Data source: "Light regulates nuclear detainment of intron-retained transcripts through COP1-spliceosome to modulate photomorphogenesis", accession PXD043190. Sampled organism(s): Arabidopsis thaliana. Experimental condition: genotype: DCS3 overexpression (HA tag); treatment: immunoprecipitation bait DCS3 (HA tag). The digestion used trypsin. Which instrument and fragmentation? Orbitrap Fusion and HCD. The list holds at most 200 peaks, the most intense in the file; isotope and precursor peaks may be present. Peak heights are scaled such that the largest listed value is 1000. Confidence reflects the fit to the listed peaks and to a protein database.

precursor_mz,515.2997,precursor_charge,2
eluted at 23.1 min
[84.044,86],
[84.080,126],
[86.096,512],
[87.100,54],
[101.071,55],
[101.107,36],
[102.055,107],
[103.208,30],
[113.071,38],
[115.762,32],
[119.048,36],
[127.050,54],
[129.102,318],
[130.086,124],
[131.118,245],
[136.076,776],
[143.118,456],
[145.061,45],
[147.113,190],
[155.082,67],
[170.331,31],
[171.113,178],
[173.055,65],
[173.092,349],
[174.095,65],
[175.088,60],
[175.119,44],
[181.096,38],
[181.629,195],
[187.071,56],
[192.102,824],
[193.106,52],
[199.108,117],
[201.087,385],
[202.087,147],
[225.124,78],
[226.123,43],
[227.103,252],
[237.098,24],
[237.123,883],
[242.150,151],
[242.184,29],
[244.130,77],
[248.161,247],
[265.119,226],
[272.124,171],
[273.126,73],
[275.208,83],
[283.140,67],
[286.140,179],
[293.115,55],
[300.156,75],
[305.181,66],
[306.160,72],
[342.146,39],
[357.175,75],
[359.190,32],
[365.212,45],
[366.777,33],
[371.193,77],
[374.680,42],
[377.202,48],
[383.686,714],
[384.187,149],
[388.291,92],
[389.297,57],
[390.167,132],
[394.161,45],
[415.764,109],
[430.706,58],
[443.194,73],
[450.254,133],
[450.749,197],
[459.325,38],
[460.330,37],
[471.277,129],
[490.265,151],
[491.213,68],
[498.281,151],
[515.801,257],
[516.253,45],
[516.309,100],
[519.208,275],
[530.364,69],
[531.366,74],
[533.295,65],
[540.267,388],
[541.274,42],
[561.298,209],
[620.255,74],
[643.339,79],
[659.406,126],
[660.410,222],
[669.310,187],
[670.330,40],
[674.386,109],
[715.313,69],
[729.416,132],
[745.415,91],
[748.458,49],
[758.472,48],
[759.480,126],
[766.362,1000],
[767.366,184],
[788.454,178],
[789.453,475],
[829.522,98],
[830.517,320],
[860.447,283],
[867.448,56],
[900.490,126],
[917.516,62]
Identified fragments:
| m/z | ion |
|---|---|
| 84.044 | imm. E-H2O |
| 84.080 | imm. K-NH3 |
| 86.096 | imm. L/I |
| 87.100 | imm. L/I 13C |
| 101.107 | imm. K |
| 102.055 | imm. E |
| 129.102 | y1-H2O+ |
| 130.086 | y1-NH3+ |
| 147.113 | y1+ |
| 173.092 | a2+ |
| 174.095 | a2+ 13C |
| 201.087 | b2+ |
| 244.130 | a3+ |
| 272.124 | b3+ |
| 273.126 | b3+ 13C |
| 275.208 | y2+ |
| 371.193 | b4+ |
| 388.291 | y3+ |
| 459.325 | y4+ |
| 530.364 | y5+ |
| 659.406 | y6+ |
| 758.472 | y7+ |
| 829.522 | y8+ |
Leading candidate: AEAVEAALKK
ID confidence: firm
Close rivals: none in contention
Modifications: none
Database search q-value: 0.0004
Observed mass: 1028.585 Da